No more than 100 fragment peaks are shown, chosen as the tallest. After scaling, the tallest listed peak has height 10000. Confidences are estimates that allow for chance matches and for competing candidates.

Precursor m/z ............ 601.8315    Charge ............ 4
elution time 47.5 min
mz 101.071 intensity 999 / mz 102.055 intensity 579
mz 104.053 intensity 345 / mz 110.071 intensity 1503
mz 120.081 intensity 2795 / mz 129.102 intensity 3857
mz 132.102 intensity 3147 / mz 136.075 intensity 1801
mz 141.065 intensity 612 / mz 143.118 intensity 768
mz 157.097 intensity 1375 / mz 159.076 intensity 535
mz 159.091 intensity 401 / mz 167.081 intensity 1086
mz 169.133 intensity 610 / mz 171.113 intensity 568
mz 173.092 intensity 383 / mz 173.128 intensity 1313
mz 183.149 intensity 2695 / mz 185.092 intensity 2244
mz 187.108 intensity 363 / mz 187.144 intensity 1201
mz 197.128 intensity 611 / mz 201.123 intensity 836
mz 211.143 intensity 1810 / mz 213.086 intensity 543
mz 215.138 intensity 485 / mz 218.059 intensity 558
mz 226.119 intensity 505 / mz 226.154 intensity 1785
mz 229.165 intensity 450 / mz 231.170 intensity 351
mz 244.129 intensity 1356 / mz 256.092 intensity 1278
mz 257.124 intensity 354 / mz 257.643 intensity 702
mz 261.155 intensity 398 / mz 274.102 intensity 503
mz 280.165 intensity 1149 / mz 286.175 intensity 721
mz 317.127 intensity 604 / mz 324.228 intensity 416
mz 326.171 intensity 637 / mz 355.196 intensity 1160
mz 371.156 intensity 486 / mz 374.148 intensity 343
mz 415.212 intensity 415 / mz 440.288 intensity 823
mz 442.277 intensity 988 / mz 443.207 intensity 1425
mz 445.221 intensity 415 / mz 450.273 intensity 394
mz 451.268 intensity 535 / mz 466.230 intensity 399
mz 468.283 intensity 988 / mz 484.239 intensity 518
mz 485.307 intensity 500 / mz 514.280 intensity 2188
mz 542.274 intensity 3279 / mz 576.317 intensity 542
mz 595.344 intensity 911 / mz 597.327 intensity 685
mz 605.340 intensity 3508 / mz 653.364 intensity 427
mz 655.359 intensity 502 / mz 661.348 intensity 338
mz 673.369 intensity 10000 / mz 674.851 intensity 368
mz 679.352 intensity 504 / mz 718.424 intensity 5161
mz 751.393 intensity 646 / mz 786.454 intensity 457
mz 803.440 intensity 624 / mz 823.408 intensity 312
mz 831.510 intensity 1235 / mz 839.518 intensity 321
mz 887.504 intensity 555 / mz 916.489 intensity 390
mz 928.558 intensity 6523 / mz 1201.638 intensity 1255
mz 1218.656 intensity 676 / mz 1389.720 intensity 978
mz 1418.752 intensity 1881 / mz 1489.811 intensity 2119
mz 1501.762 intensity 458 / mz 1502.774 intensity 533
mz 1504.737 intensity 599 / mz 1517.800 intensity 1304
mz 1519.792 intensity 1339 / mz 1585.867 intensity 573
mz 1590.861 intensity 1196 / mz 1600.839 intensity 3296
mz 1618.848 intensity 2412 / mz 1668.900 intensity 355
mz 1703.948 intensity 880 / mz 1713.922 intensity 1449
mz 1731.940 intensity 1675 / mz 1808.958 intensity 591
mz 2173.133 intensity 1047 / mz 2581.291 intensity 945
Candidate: PSLGLQGSVNHKEAVTIPKGC(cam)VL 98%
PTMs: carbamidomethylation on C21; Calculated mass: 2403.2944 Da; Mass error: +1.0 ppm; Share of listed intensity explained: 46%; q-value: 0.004; Protein match: Gasdermin-A2 (Gsdma2, Q32M21); Protein positions: 181-203; Taxon: Mus musculus; Observed mass: 2403.297 Da
Peak annotations: 101.071 [immonium Q], 102.055 [immonium E], 110.071 [immonium H], 132.102 [y1], 157.097 [a2], 167.081 [b2-18], 185.092 [b2], 226.119 [internal GSV-18], 231.170 [y2], 244.129 [internal GSV], 280.165 [b3-18], 317.127 [internal GC(cam)V], 355.196 [b4], 440.288 [a5], 443.207 [internal PKGC(cam)], 445.221 [internal KGC(cam)V], 450.273 [b5-18], 468.283 [b5], 542.274 [internal PKGC(cam)V], 576.317 [y5], 597.327 [prec-18(4+)], 653.364 [b7], 673.369 [y6], 786.454 [y7], 887.504 [y8], 1201.638 [b12-17], 1218.656 [b12], 1418.752 [b14], 1489.811 [a15], 1517.800 [b15], 1590.861 [a16], 1600.839 [b16-18], 1618.848 [b16], 1703.948 [a17], 1713.922 [b17-18], 1731.940 [b17], 1808.958 [y17]

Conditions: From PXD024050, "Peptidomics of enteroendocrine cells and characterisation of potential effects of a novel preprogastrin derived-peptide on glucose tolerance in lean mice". The biological source of the sample is Mus musculus. The peptides were measured without protease digestion. The instrument used was Q Exactive.